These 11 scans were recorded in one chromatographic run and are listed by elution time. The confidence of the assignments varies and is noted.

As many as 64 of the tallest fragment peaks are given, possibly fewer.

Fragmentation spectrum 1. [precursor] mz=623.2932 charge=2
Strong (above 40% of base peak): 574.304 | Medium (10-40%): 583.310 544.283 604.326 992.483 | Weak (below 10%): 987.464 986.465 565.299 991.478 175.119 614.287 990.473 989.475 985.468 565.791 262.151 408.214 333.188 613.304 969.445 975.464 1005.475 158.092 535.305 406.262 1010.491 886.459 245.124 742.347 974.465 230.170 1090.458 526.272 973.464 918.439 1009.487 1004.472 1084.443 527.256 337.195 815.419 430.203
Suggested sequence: (tmtpro)-TES(ph)PNASR
Estimated confidence: very high, 99%
Alternative assignments: none
Modified residues: a TMTpro tag on the N-terminus and phosphorylation on S3
Elemental formula: C41[13C]7H82N13[15N]2O21P
Protein's organism: Homo sapiens
Peak assignments: 574.30 is parent-H3PO4^2 | 544.28 is y5 | 604.33 is b3-H3PO4 | 175.12 is y1 | 614.29 is parent-H2O^2 | 262.15 is y2 | 333.19 is y3 | 613.30 is y6-H3PO4 | 158.09 is y1-NH3 | 535.31 is b2 | 406.26 is b1 | 886.46 is b6-H3PO4 | 245.12 is y2-NH3 | 742.35 is y7-H3PO4 | 526.27 is y5-H2O | 527.26 is y5-NH3 | 815.42 is b5-H3PO4 | 430.20 is y4-NH3

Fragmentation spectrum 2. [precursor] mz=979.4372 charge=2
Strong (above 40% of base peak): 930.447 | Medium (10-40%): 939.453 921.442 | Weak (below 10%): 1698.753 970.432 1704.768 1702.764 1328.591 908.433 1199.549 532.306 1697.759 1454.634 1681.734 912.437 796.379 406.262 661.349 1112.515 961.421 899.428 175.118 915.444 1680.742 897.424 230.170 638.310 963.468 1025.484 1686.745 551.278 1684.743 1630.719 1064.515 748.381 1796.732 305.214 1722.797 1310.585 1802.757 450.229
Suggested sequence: (tmtpro)-TGS(ph)ESSQTGTSTTSSR
Estimated confidence: very high, 99%
Alternative assignments: none
Modified residues: a TMTpro tag on the N-terminus and phosphorylation on S3
Elemental formula: C66[13C]7H126N21[15N]2O37P
Protein's organism: Homo sapiens
Peak assignments: 930.45 is parent-H3PO4^2 | 970.43 is parent-H2O^2 | 1328.59 is y13 | 1199.55 is y12 | 532.31 is b3-H3PO4 | 1454.63 is y15-H3PO4 | 796.38 is y8 | 406.26 is b1 | 661.35 is b4-H3PO4 | 1112.52 is y11 | 175.12 is y1 | 897.42 is y9 | 638.31 is y6 | 963.47 is b7-H3PO4 | 1025.48 is y10 | 551.28 is y5 | 1064.52 is b8-H3PO4 | 748.38 is b5-H3PO4 | 305.21 is whole tag | 1310.59 is y13-H2O | 450.23 is y4

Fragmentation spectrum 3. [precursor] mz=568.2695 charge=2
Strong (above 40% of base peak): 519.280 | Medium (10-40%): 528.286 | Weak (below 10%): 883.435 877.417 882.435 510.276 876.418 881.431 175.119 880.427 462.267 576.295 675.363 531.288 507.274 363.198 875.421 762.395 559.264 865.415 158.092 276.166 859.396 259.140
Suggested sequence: (tmtpro)-SDS(ph)VSTR
Estimated confidence: very high, 98%
Alternative assignments: none
Modified residues: a TMTpro tag on the N-terminus and phosphorylation on S3
Elemental formula: C36[13C]7H76N11[15N]2O20P
Peak assignments: 519.28 is parent-H3PO4^2 | 175.12 is y1 | 462.27 is y4 | 576.30 is b3-H3PO4 | 675.36 is b4-H3PO4 | 531.29 is y5-H3PO4 | 507.27 is b2 | 363.20 is y3 | 762.40 is b5-H3PO4 | 559.26 is parent-H2O^2 | 158.09 is y1-NH3 | 276.17 is y2 | 259.14 is y2-NH3

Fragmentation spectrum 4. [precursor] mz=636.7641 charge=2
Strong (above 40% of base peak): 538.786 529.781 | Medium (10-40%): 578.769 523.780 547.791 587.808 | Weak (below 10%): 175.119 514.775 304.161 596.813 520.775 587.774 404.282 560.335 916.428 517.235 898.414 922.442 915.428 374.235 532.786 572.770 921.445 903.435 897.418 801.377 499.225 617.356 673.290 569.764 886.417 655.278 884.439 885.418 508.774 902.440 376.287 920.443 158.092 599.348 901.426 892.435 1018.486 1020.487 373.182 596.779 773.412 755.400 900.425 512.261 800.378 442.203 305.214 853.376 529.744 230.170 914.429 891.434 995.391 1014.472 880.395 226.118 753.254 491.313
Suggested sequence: (tmtpro)-VSS(ph)GSS(ph)ER
Estimated confidence: moderate, 75%
Alternative assignments: (tmtpro)-VSS(ph)GS(ph)SER, very low, 15%
The peaks do not settle the modification site.
Protein's organism: Homo sapiens
Peak assignments (top candidate): 175.12 is y1 | 304.16 is y2 | 587.77 is parent-H3PO4^2 | 404.28 is b1 | 560.34 is b3-H3PO4 | 517.24 is y5-H3PO4 | 617.36 is b4-H3PO4 | 376.29 is a1 | 158.09 is y1-NH3 | 373.18 is y3-H3PO4 | 305.21 is whole tag | 491.31 is b2

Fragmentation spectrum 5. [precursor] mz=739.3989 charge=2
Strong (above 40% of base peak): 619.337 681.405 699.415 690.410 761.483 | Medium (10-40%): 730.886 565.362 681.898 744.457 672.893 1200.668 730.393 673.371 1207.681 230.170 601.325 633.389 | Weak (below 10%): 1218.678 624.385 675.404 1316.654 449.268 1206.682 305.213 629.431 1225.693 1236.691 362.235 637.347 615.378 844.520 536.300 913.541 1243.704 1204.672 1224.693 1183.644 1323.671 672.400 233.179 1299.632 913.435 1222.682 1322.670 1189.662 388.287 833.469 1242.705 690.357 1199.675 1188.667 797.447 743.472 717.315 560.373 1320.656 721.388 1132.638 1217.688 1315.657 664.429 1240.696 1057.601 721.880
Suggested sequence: (tmtpro)-GSST(ph)PVK(tmtpro)N
Estimated confidence: very high, 99%
Alternative assignments: none
Modified residues: a TMTpro tag on the N-terminus, phosphorylation on T4 and a TMTpro tag on K7
Elemental formula: C48[13C]14H107N12[15N]4O22P
Protein's organism: Homo sapiens
Peak assignments: 619.34 is b4-H3PO4 | 690.41 is parent-H3PO4^2 | 761.48 is y4 | 730.89 is parent-NH3^2 | 565.36 is y2 | 744.46 is y4-NH3 | 730.39 is parent-H2O^2 | 673.37 is b7^2 | 624.39 is b7-H3PO4^2 | 449.27 is b2 | 305.21 is whole tag | 629.43 is int. PVK(tmtpro) | 362.24 is b1 | 844.52 is y5-H3PO4 | 536.30 is b3 | 913.44 is b6 | 743.47 is y4-H2O | 717.32 is b4 | 664.43 is y3

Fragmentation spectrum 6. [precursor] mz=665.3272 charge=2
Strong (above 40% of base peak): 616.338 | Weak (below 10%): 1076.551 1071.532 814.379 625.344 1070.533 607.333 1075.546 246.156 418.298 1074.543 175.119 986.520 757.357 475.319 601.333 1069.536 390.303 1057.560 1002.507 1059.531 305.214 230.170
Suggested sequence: (tmtpro)-LGPGSSGGS(ph)AR
Estimated confidence: low, 40%
Alternative assignments: (tmtpro)-LGPGS(ph)SGGSAR, very low, 25%; (tmtpro)-LGPGSS(ph)GGSAR, very low, 25%
The peaks do not settle the modification site.
Protein's organism: Homo sapiens
Peak assignments (top candidate): 616.34 is parent-H3PO4^2 | 814.38 is y10-H3PO4 | 246.16 is y2 | 418.30 is b1 | 175.12 is y1 | 986.52 is b9-H3PO4 | 757.36 is y9-H3PO4 | 475.32 is b2 | 390.30 is a1 | 1057.56 is b10-H3PO4 | 305.21 is whole tag

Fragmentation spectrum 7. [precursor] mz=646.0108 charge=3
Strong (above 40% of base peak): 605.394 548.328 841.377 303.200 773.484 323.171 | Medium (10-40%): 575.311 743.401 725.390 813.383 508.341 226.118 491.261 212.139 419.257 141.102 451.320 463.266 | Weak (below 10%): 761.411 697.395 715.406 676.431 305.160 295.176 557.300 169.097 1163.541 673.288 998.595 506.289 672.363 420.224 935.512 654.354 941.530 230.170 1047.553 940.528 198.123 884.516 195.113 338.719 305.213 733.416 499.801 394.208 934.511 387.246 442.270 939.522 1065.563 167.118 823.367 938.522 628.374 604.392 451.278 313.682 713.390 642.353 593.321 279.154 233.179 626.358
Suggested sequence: (tmtpro)-NSS(ph)PAPPQPAPGK(tmtpro)
Estimated confidence: very high, 98%
Alternative assignments: none
Modified residues: a TMTpro tag on the N-terminus, phosphorylation on S3 and a TMTpro tag on K13
Elemental formula: C70[13C]14H137N18[15N]4O27P
Protein's organism: Homo sapiens
Peak assignments: 605.39 is y3 | 548.33 is y8^2 | 841.38 is b5 | 303.20 is y3^2 | 773.48 is y5 | 323.17 is int. PPQ | 575.31 is b3-H3PO4 | 743.40 is b5-H3PO4 | 813.38 is a5 | 508.34 is y2 | 226.12 is int. PQ | 491.26 is int. PAPPQ | 419.26 is b1 | 141.10 is int. PA-CO | 451.32 is y1 | 676.43 is y4 | 169.10 is int. PA | 1163.54 is b8 | 673.29 is b3 | 998.60 is y7 | 506.29 is b2 | 672.36 is b4-H3PO4 | 420.22 is int. PPQP | 198.12 is int. PQ-CO | 884.52 is y6-NH3 | 195.11 is int. PP | 338.72 is y4^2 | 305.21 is whole tag | 499.80 is y7^2 | 394.21 is int. APPQ | 387.25 is y5^2 | 1065.56 is b8-H3PO4 | 167.12 is int. PP-CO | 823.37 is b5-H2O | 451.28 is y6^2

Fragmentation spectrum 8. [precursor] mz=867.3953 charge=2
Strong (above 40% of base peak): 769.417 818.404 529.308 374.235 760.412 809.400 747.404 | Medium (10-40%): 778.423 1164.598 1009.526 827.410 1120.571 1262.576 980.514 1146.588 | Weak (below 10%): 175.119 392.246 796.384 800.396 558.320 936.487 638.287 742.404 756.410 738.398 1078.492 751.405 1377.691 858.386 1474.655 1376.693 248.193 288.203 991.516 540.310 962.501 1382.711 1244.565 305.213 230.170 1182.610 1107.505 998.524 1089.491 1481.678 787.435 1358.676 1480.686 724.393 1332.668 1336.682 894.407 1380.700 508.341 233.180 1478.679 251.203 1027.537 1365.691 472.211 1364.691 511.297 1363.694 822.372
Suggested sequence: (tmtpro)-S(ph)PSPSPTS(ph)PGSLR
Estimated confidence: high, 90%
Alternative assignments: none
Modified residues: a TMTpro tag on the N-terminus, phosphorylation on S1 and phosphorylation on S8
Elemental formula: C61[13C]7H115N17[15N]2O29P2
Protein's organism: Homo sapiens
Peak assignments: 818.40 is parent-H3PO4^2 | 529.31 is y5 | 1164.60 is y12-H3PO4 | 1262.58 is y12 | 980.51 is y10-H3PO4 | 175.12 is y1 | 558.32 is b3-H3PO4 | 638.29 is b3-H2O | 742.40 is b5-H3PO4 | 1078.49 is y10 | 858.39 is parent-H2O^2 | 288.20 is y2 | 1244.57 is y12-H2O | 305.21 is whole tag | 1107.51 is b8-H3PO4 | 894.41 is y8 | 472.21 is b1 | 511.30 is y5-H2O | 822.37 is b5-H2O

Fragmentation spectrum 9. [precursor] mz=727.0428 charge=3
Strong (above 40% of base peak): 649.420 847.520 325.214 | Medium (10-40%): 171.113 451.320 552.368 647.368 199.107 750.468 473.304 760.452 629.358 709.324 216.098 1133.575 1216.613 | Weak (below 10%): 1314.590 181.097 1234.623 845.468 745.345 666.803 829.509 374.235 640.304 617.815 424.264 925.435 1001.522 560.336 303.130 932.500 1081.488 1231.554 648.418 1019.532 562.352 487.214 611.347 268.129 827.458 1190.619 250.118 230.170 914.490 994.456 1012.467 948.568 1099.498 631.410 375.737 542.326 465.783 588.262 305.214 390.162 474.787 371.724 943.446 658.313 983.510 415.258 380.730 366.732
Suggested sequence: (tmtpro)-S(ph)VSSPTSSNTPTPTK(tmtpro)
Estimated confidence: very high, 98%
Alternative assignments: none
Modified residues: a TMTpro tag on the N-terminus, phosphorylation on S1 and a TMTpro tag on K15
Elemental formula: C77[13C]14H154N19[15N]4O35P
Protein's organism: Homo sapiens
Peak assignments: 649.42 is y3 | 847.52 is y5 | 325.21 is y3^2 | 171.11 is int. PT-CO | 451.32 is y1 | 552.37 is y2 | 647.37 is b4-H3PO4 | 199.11 is int. PT | 750.47 is y4 | 473.30 is b2-H3PO4 | 216.10 is int. NT | 1133.58 is b9-H3PO4 | 1314.59 is b10-H2O | 181.10 is int. PT-H2O | 1234.62 is b10-H3PO4 | 845.47 is b6-H3PO4 | 745.35 is b4 | 829.51 is y5-H2O | 640.30 is b3-H2O | 424.26 is y5^2 | 925.44 is b6-H2O | 560.34 is b3-H3PO4 | 303.13 is int. SNT | 932.50 is b7-H3PO4 | 1231.55 is b9 | 1019.53 is b8-H3PO4 | 487.21 is int. PTSSN | 1012.47 is b7-H2O | 948.57 is y6 | 1099.50 is b8-H2O | 631.41 is y3-H2O | 375.74 is y4^2 | 465.78 is y6-H2O^2 | 588.26 is int. PTSSNT | 305.21 is whole tag | 390.16 is int. TSSN | 474.79 is y6^2 | 943.45 is b6 | 658.31 is b3 | 415.26 is y5-H2O^2 | 366.73 is y4-H2O^2

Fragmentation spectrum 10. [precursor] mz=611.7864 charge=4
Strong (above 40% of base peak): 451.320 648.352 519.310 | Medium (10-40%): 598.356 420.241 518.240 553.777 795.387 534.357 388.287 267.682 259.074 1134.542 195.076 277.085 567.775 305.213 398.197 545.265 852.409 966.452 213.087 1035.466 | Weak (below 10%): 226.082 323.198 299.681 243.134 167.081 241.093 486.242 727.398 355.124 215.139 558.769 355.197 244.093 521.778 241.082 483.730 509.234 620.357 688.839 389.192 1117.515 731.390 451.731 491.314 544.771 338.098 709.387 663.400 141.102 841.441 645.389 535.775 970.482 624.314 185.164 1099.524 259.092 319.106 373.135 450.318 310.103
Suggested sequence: (tmtpro)-DVEM(ox)GNS(ph)VIEENEM(ox)K(tmtpro)
Estimated confidence: very high, 99%
Alternative assignments: none
Modified residues: a TMTpro tag on the N-terminus, oxidation on M4, phosphorylation on S7, oxidation on M14 and a TMTpro tag on K15
Elemental formula: C85[13C]14H165N20[15N]4O40PS2
Protein's organism: Homo sapiens
Peak assignments: 451.32 is y1 | 648.35 is b3 | 519.31 is b2 | 598.36 is y2 | 420.24 is b1 | 795.39 is b4 | 534.36 is y2-CH4SO | 267.68 is y2-CH4SO^2 | 259.07 is int. EM(ox)-H2O | 1134.54 is b8-H3PO4 | 277.09 is int. EM(ox) | 305.21 is whole tag | 852.41 is b5 | 966.45 is b6 | 1035.47 is b7-H3PO4 | 226.08 is int. EN-H2O | 299.68 is y2^2 | 243.13 is int. IE | 727.40 is y3 | 355.12 is int. EEN-H2O | 215.14 is int. IE-CO | 355.20 is y3-H2O^2 | 244.09 is int. EN | 241.08 is int. EE-H2O | 620.36 is a3 | 731.39 is b4-CH4SO | 491.31 is a2 | 709.39 is y3-H2O | 663.40 is y3-CH4SO | 841.44 is y4 | 970.48 is y5 | 1099.52 is y6 | 259.09 is int. EE | 319.11 is int. M(ox)GN | 373.14 is int. EEN

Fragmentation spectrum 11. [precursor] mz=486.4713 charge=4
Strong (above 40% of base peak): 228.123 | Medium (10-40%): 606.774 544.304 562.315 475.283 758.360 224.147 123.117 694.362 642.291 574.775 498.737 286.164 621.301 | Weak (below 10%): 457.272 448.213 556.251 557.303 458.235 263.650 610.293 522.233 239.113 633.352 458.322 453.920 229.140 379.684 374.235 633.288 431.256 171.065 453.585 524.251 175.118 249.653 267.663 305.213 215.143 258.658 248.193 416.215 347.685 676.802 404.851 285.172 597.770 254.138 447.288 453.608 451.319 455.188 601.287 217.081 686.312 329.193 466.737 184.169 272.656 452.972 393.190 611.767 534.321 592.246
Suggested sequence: (tmtpro)-S(ph)TSATDTHHVEM(ox)AR
Estimated confidence: low, 55%
Alternative assignments: (tmtpro)-STS(ph)ATDTHHVEM(ox)AR, very low, 25%; (tmtpro)-STSAT(ph)DTHHVEM(ox)AR, very low, 10%; (tmtpro)-ST(ph)SATDTHHVEM(ox)AR, very low, 5%
The peaks do not settle the modification site.
Protein's organism: Homo sapiens
Peak assignments (top candidate): 606.77 is y10^2 | 562.32 is b3-H3PO4 | 475.28 is b2-H3PO4 | 758.36 is y6 | 694.36 is y6-CH4SO | 642.29 is y11^2 | 574.78 is y10-CH4SO^2 | 498.74 is y8^2 | 621.30 is y5 | 448.21 is y7^2 | 556.25 is y9^2 | 557.30 is y5-CH4SO | 458.24 is y4-CH4SO | 610.29 is y11-CH4SO^2 | 522.23 is y4 | 633.35 is b4-H3PO4 | 379.68 is y6^2 | 633.29 is y11-H2O^2 | 524.25 is y9-CH4SO^2 | 175.12 is y1 | 305.21 is whole tag | 416.22 is y7-CH4SO^2 | 347.69 is y6-CH4SO^2 | 676.80 is y12-H2O^2 | 404.85 is y10^3 | 597.77 is y10-H2O^2 | 455.19 is int. TDTH | 329.19 is y3-CH4SO | 466.74 is y8-CH4SO^2 | 393.19 is y3

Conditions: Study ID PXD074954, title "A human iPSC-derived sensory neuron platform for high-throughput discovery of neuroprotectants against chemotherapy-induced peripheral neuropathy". The biological material was derived from Homo sapiens. Sample details: run type: fraction series; extract: Fe-NTA phosphopeptide enrichment; fraction: 18. The proteins had been digested by trypsin. The instrument in this experiment was Orbitrap Ascend; ions were fragmented by HCD.